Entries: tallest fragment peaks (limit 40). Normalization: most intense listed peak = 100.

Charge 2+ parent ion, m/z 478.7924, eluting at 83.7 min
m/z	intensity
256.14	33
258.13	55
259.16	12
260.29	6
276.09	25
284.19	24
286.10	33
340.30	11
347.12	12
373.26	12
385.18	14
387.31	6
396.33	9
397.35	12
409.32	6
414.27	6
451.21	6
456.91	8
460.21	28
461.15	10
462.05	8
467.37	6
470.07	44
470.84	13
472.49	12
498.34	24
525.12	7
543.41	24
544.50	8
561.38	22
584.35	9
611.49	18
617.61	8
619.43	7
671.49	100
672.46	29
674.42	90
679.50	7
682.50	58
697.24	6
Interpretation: D[Carbamidomethyl]LQAVILK (weak) or [Carbamidomethyl]-DLQAVILK (very weak)
These differ only in where the modification sits.
Assignments (top candidate): a2+ at 258.13 | b2+ at 286.10 | y3+ at 373.26 | b3+ at 414.27 | b4-H2O+ at 467.37 | prec-H2O++ at 470.07 | y4+ at 472.49 | y5+ at 543.41 | y5+ isotope at 544.50 | b5+ at 584.35 | y6+ at 671.49 | y6+ isotope at 672.46 | b6-H2O+ at 679.50

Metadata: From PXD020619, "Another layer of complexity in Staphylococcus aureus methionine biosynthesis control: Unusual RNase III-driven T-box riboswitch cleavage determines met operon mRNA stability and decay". In terms of species, the sample is from Staphylococcus aureus subsp. aureus str. Newman. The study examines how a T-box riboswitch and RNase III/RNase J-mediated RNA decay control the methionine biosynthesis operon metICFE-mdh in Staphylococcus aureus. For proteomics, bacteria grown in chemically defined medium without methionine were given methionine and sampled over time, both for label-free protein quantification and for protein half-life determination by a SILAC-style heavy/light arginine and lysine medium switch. Recorded for this sample: strain: Newman; material: cells; medium: chemically defined medium without methionine; treatment: methionine addition after methionine deprivation; dose: 10 mM methionine; time: 60 min after methionine addition; method: Orbitrap Elite, label-free. The protease here was trypsin. For these spectra the fragmentation method was CID. Fragment m/z values are accurate only to about 0.5.